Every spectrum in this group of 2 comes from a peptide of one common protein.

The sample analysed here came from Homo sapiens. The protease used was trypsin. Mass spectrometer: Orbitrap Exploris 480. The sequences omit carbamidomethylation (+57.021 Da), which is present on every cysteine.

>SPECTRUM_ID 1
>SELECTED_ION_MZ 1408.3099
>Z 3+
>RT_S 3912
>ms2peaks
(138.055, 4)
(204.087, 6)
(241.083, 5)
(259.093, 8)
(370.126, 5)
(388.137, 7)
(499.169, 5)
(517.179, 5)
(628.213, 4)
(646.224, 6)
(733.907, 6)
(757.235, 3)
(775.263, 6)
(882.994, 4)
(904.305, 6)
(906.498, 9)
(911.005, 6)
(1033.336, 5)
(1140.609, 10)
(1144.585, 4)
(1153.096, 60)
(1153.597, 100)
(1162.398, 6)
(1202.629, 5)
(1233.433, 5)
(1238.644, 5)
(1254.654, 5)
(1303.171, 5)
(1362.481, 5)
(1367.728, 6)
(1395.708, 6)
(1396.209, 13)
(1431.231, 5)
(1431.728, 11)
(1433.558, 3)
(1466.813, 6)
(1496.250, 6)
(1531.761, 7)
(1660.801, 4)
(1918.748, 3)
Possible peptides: {"EEEEEEEEEAEAGEEAVPEEEGPTVVLNPHPSLGYKEI": 0.99}
Fragment assignments: b2-H2O (241.083) | b2 (259.093) | b3-H2O (370.126) | b3 (388.137) | b4-H2O (499.169) | b4 (517.179) | b5-H2O (628.213) | b5 (646.224) | y13 2+ (733.907) | b6 (775.263) | b7 (904.305) | y8 (906.498) | y17 2+ (911.005) | y10 (1140.609) | y21-NH3 2+ (1144.585) | y21 2+ (1153.096) | y21 2+ M+1 (1153.597) | b9 (1162.398) | y22 2+ (1202.629) | b10 (1233.433) | y11 (1254.654) | b11 (1362.481) | y12 (1367.728) | y26 2+ (1395.708) | y26 2+ M+1 (1396.209) | y27 2+ (1431.231) | y27 2+ M+1 (1431.728) | y13 (1466.813) | b17 (1918.748)

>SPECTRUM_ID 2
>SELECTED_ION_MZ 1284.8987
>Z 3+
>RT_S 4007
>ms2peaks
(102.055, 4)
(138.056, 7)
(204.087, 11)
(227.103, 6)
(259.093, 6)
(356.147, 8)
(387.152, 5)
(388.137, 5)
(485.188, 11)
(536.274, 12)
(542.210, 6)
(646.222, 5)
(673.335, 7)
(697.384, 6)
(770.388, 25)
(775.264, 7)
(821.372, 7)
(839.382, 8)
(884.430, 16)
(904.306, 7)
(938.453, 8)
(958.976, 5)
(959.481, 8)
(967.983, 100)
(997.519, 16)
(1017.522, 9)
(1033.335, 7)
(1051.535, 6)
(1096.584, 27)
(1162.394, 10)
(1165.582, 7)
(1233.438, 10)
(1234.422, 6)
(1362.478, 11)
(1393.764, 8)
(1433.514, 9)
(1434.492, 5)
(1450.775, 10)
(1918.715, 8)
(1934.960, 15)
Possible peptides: {"EEEEEEEEEAEAGEEAVPEEEGPTVVLNPHPSLGY": 0.99}
Fragment assignments: a1 (102.055) | internal-PE (227.103) | b2 (259.093) | internal-PEE (356.147) | internal-EAGE (387.152) | b3 (388.137) | internal-PEEE (485.188) | y5 (536.274) | internal-PEEEG (542.210) | b5 (646.222) | y6 (673.335) | y13 2+ (697.384) | y7 (770.388) | b6 (775.264) | y8 (884.430) | b7 (904.306) | y18-H2O 2+ (958.976) | y18-NH3 2+ (959.481) | y18 2+ (967.983) | y9 (997.519) | y19 2+ (1017.522) | y10 (1096.584) | b9 (1162.394) | b10 (1233.438) | b11 (1362.478) | y13 (1393.764) | b12 (1433.514) | y14 (1450.775) | b17 (1918.715) | y18 (1934.960)

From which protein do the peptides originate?
Chromogranin-A (CHGA, P10645).

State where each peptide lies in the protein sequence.
EEEEEEEEEAEAGEEAVPEEEGPTVVLNPHPSLGY (228-262), EEEEEEEEEAEAGEEAVPEEEGPTVVLNPHPSLGYKEI (228-265).

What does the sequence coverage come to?
8% coverage, from 38 of 457 residues.